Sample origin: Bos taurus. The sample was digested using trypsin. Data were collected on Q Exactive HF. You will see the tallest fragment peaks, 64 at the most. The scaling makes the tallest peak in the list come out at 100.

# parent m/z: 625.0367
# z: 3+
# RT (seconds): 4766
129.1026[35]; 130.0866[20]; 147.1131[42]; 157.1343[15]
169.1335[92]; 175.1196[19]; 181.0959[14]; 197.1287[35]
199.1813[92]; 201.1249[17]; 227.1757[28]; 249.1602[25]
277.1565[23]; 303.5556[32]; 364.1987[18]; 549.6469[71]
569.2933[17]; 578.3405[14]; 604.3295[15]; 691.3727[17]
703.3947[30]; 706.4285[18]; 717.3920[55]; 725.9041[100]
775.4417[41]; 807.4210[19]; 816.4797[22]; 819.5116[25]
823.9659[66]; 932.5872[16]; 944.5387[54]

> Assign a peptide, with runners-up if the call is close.
* LLPVQENFLLKFQGVK	0.99

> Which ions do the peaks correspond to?
y1-H2O at 129.10 | y1-NH3 at 130.09 | y1 at 147.11 | internal PV-CO at 169.13 | internal PV at 197.13 | a2 at 199.18 | b2 at 227.18 | y14+++ at 549.65 | y5 at 578.34 | y6 at 706.43 | y12-NH3++ at 717.39 | y12++ at 725.90 | y13++ at 775.44 | y7 at 819.51 | y14++ at 823.97 | y8 at 932.59